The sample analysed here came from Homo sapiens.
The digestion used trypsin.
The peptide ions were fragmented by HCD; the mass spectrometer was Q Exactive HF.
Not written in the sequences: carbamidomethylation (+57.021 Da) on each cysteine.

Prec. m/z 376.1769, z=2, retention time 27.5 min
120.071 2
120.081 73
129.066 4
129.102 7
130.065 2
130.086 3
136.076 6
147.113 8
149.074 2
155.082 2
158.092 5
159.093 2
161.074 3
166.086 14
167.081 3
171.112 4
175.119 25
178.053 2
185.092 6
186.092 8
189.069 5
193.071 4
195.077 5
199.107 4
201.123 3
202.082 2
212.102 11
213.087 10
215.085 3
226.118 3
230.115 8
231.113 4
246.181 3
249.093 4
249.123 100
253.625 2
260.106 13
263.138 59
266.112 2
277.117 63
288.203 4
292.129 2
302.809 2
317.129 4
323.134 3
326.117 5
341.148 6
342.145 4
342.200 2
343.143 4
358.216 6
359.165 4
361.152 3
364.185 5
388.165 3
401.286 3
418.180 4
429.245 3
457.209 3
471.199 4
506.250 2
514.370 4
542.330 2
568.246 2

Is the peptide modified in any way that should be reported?
No, none to report.

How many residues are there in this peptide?
7 residues.

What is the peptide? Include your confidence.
{"AGMQTPF": "95%"}

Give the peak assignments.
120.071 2 ?
120.081 73 immonium F
129.066 4 b2
129.102 7 ?
130.065 2 ?
130.086 3 ?
136.076 6 ?
147.113 8 ?
149.074 2 ?
155.082 2 ?
158.092 5 ?
159.093 2 ?
161.074 3 ?
166.086 14 y1
167.081 3 ?
171.112 4 ?
175.119 25 ?
178.053 2 ?
185.092 6 ?
186.092 8 ?
189.069 5 ?
193.071 4 ?
195.077 5 ?
199.107 4 ?
201.123 3 ?
202.082 2 ?
212.102 11 ?
213.087 10 ?
215.085 3 ?
226.118 3 ?
230.115 8 ?
231.113 4 ?
246.181 3 ?
249.093 4 ?
249.123 100 ?
253.625 2 ?
260.106 13 b3
263.138 59 y2
266.112 2 ?
277.117 63 ?
288.203 4 ?
292.129 2 ?
302.809 2 ?
317.129 4 internal-GMQ
323.134 3 ?
326.117 5 ?
341.148 6 ?
342.145 4 ?
342.200 2 ?
343.143 4 internal-MQT-18
358.216 6 ?
359.165 4 ?
361.152 3 internal-MQT
364.185 5 y3
388.165 3 b4
401.286 3 ?
418.180 4 ?
429.245 3 ?
457.209 3 ?
471.199 4 b5-18
506.250 2 ?
514.370 4 ?
542.330 2 ?
568.246 2 ?

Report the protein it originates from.
Coagulation factor V (F5, P12259), residues 1894 to 1900.

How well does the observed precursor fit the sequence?
By calculation the m/z is 376.1758, which means an error of +2.9 ppm.

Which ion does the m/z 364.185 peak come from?
The m/z 364.185 peak is y3, meaning the last 3 residues (TPF), charge 1+.

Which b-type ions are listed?
b2, b3 and b4.